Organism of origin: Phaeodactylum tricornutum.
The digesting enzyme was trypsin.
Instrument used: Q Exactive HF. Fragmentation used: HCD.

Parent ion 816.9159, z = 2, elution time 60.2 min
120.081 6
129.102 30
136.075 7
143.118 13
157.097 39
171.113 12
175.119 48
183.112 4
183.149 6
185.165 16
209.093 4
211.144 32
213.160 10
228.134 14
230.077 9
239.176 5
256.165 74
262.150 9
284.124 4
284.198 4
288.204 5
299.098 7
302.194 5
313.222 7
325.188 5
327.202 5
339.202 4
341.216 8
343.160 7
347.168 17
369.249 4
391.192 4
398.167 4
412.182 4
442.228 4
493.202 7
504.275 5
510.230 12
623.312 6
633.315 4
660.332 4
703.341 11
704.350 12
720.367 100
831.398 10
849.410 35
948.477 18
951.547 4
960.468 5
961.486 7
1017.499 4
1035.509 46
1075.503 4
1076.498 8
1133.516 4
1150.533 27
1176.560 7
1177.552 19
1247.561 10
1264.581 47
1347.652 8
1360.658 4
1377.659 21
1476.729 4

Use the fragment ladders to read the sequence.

The precursor, m/z 816.9159 with charge state 2+, has neutral mass 1631.817 Da.

y series, reading in from the C-terminus, initial value water plus a proton (19.018):
y1 175.119: +156.101 = R
y3 347.168: +172.049 = a gap that fits D + G (order open)
y4 510.230: +163.062 = Y
y5 623.312: +113.082 = L/I
y6 720.367: +97.055 = P
y7 849.410: +129.043 = E
y8 948.477: +99.067 = V
y9 1035.509: +87.032 = S
y10 1150.533: +115.024 = D
y11 1264.581: +114.048 = N
y12 1377.659: +113.078 = L/I
y13 1476.729: +99.070 = V
The whole peptide (MH+) lies 156.10 above the last y ion, matching a gap that fits R, or G + V (order open)

For the b series, read from the N-terminus and start from a proton (1.007):
b 157.097: +156.090 = a gap that fits R, or G + V (order open)
b 256.165: +99.068 = V
b 369.249: +113.084 = L/I

From these steps alone: {156.090}VLNDSVEPLY{172.049}R. Any L could be I.

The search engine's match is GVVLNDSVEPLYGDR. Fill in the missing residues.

GV weighs 156.090, for the gap of 156.090.
GD weighs 172.048, for the gap of 172.049.
Whole peptide: calculated 1631.816 Da, measured 1631.817.

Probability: 0.99
Ions assigned: 175.119: y1, 347.168: y3, 510.230: y4, 623.312: y5, 720.367: y6, 849.410: y7, 948.477: y8, 1035.509: y9, 1150.533: y10, 1264.581: y11, 1377.659: y12, 1476.729: y13, 157.097: b2, 256.165: b3, 369.249: b4, 493.202: y4-NH3, 703.341: y6-NH3, 831.398: y7-H2O, 1017.499: y9-H2O, 1133.516: y10-NH3, 1247.561: y11-NH3, 129.102: a2, 183.149: internal PL-CO, 185.165: internal VL-CO, 211.144: internal PL, 213.160: internal VL, 228.134: internal LN, 230.077: internal ND, 327.202: internal VLN, 343.160: internal LND, 442.228: internal VLND, 136.075: imm(Y)
Looks chimeric with: GLLGITDQQAEIESR [z=2] - 171.113: b2, 262.150: y2, 284.198: b3, 341.216: b4, 391.192: y3, 504.275: y4, 633.315: y5, 960.468: y8, 1075.503: y9